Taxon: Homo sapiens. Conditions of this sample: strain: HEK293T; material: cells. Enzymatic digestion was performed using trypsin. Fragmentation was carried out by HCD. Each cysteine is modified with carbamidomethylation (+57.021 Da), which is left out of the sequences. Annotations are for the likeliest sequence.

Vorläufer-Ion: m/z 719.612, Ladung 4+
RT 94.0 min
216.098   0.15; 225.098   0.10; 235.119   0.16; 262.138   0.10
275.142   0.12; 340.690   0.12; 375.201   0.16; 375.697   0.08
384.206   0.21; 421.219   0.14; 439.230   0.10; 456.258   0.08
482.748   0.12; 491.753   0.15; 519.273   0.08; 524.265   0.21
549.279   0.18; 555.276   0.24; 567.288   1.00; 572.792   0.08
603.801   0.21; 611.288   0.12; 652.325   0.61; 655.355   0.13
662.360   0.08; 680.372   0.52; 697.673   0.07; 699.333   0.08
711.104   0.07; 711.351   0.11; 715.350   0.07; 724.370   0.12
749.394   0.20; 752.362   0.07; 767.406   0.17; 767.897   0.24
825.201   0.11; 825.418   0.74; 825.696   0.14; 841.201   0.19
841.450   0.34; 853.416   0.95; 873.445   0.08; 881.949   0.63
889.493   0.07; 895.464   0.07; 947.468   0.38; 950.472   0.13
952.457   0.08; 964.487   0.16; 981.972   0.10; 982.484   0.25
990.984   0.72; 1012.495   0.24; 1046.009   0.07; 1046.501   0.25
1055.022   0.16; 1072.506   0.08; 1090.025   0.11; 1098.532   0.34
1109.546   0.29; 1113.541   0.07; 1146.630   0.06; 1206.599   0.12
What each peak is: 262.138 -> y2 | 519.273 -> y4 | 889.493 -> y7 | 1146.630 -> y9 | 711.351 -> y11 2+ | 767.897 -> y12 2+ | 881.949 -> y14 2+ | 947.468 -> y15 2+ | 990.984 -> y16 2+ | 1055.022 -> y17 2+ | 1098.532 -> y18 2+ | 225.098 -> b2 | 439.230 -> b4 | 567.288 -> b5 | 680.372 -> b6 | 340.690 -> b6 2+ | 767.406 -> b7 | 384.206 -> b7 2+ | 895.464 -> b8 | 982.484 -> b9 | 491.753 -> b9 2+ | 1113.541 -> b10 | 873.445 -> y14-NH3 2+ | 981.972 -> y16-H2O 2+ | 1046.009 -> y17-H2O 2+ | 1046.501 -> y17-NH3 2+ | 1090.025 -> y18-NH3 2+ | 549.279 -> b5-H2O | 275.142 -> b5-H2O 2+ | 662.360 -> b6-H2O | 749.394 -> b7-H2O | 375.201 -> b7-H2O 2+ | 375.697 -> b7-NH3 2+ | 964.487 -> b9-H2O | 482.748 -> b9-H2O 2+ | 715.350 -> precursor-NH3 4+ | 216.098 -> internal SQ
Putative peptide: HSLTQISQSMLDLCDEKLKEKEDK (prob. 99%)
Mods: only the fixed ones; Monoisotopic mass: 2874.4103 Da; Bond coverage: 14 of 23; Residues whose order the peaks leave open: H1-S2, L3-T4, L11-D12, C14-D15, E16-K17, L18-E20, K21-E22, D23-K24